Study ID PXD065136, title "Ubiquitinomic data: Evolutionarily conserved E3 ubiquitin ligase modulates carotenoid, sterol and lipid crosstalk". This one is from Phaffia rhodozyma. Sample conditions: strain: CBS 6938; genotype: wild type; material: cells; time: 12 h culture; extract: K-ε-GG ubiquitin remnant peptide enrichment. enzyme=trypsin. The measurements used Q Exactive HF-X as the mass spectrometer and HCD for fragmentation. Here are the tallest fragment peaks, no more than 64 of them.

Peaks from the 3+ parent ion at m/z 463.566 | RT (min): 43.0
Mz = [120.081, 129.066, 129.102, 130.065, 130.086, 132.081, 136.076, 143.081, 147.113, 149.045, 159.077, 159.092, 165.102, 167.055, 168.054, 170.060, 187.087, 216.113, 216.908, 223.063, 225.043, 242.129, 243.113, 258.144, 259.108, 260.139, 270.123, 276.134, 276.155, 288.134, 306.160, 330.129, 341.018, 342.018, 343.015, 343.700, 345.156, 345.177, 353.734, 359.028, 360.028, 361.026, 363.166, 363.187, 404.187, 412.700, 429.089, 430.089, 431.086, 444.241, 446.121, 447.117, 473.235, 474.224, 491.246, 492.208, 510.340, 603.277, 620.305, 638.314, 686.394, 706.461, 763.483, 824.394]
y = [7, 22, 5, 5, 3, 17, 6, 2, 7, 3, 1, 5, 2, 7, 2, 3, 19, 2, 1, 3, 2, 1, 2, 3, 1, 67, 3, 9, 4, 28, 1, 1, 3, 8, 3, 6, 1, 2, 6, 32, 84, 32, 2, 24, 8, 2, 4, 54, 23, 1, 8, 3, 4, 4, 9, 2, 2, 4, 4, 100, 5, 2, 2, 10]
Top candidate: GEESVPMLEK(+114.04)R - low
Measured neutral mass: 1387.676 Da
Fragment annotation: a2 159.077, y6++ 444.241
Further peaks fit a co-eluting peptide: TWFQSEK (2+), giving y1 147.113, y2 276.155, b2 288.134, y3 363.187, y4 491.246, y5 638.314, y6 824.394